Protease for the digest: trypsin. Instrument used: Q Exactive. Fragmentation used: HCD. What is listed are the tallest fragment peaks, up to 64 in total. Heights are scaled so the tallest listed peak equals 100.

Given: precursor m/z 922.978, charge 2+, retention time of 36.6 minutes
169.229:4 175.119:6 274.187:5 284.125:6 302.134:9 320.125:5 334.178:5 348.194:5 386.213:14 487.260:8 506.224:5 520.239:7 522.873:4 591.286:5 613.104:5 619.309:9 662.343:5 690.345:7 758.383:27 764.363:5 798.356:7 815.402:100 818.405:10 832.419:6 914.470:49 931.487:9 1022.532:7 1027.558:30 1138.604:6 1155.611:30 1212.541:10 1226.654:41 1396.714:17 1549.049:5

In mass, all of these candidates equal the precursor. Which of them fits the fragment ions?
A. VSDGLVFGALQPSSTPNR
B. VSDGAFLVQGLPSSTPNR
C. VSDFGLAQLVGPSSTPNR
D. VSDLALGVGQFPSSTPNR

Best fit: C

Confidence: 0.99
Interpreted peaks:
815.402 y8
914.470 y9
1226.654 y12
1027.558 y10
1155.611 y11
758.383 y7
386.213 y3
818.405 b8
931.487 b9
619.309 b6
302.134 b3
487.260 y4
690.345 b7
284.125 b3-H2O
175.119 y1
320.125 int DFG
506.224 b5